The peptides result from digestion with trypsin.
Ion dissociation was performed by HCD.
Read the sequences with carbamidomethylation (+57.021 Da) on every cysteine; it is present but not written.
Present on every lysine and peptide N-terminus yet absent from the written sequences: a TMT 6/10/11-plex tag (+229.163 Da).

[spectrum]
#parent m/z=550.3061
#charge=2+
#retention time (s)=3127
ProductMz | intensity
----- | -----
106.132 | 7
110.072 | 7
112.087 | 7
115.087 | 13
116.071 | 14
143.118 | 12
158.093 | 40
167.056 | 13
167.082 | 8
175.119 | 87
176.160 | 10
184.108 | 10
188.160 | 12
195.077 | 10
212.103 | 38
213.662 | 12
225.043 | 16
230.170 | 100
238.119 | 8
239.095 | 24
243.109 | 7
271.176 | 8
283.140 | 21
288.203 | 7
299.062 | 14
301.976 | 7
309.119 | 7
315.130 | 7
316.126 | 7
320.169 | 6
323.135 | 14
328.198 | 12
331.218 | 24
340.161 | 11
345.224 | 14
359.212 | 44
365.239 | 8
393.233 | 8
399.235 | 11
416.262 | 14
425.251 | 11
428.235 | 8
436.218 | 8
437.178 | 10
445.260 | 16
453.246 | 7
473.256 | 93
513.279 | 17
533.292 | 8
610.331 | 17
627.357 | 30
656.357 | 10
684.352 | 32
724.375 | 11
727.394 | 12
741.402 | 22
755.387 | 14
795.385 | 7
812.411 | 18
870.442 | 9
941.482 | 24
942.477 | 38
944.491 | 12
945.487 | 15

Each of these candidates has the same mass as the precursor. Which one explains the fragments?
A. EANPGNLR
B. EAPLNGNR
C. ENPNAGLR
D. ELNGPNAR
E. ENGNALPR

Answer C: ENPNAGLR.

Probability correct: 0.99
Ions assigned: y(1) (175.119), y(2) (288.203), y(3) (345.224), y(4) (416.262), y(6) (627.357), y(7) (741.402), b(1) (359.212), b(2) (473.256), b(4) (684.352), b(5) (755.387), b(6) (812.411), y(1)-NH3 (158.093), y(2)-NH3 (271.176), y(3)-NH3 (328.198), y(4)-NH3 (399.235), y(5)-NH3 (513.279), y(6)-NH3 (610.331), y(7)-NH3 (724.375), b(6)-NH3 (795.385), a(1) (331.218), a(2) (445.260), a(4) (656.357), a(5) (727.394), int NP-CO (184.108), int NP (212.103), int NAG (243.109), int PNA (283.140), int PNAG (340.161), int PNAGL (453.246), immonium R-NH3 (112.087), tag ion (230.170)